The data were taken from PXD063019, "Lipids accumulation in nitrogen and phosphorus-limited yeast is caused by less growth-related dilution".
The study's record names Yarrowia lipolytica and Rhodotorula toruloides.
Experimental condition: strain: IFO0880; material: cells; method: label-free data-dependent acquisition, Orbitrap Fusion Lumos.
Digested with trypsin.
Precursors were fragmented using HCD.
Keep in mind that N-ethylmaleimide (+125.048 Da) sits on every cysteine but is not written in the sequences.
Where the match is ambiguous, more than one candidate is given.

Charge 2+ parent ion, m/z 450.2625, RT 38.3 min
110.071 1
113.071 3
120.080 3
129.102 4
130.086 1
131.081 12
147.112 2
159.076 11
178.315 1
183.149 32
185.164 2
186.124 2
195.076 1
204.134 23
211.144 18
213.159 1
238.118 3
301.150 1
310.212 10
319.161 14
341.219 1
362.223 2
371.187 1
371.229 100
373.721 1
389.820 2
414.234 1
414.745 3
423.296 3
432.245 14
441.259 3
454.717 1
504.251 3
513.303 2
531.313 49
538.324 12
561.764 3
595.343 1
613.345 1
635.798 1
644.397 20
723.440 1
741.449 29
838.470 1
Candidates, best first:
#1 ASPIVIDGK, probability 0.99
Formula: C40H70N10O13
Monoisotopic mass: 898.5124 Da
Precursor error: -2.1 ppm
Explained intensity: 93%
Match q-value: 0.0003
Neutral mass: 898.510 Da
Termini: one end was not made by the enzyme
Stretches of unproven order: none
Ion assignments: 147.112 (y(1)), 204.134 (y(2)), 319.161 (y(3)), 432.245 (y(4)), 531.313 (y(5)), 644.397 (y(6)), 741.449 (y(7)), 371.229 (y(7)^2), 414.745 (y(8)^2), 159.076 (b(2)), 129.102 (y(1)-18), 130.086 (y(1)-17), 186.124 (y(2)-18), 301.150 (y(3)-18), 414.234 (y(4)-18), 513.303 (y(5)-18), 723.440 (y(7)-18), 362.223 (y(7)-18^2), 238.118 (b(3)-18), 131.081 (a(2)), 441.259 (parent-18^2), 183.149 (internal PI-28), 185.164 (internal IV-28), 211.144 (internal PI), 213.159 (internal IV), 310.212 (internal PIV), 423.296 (internal PIVI), 538.324 (internal PIVID), 595.343 (internal PIVIDG)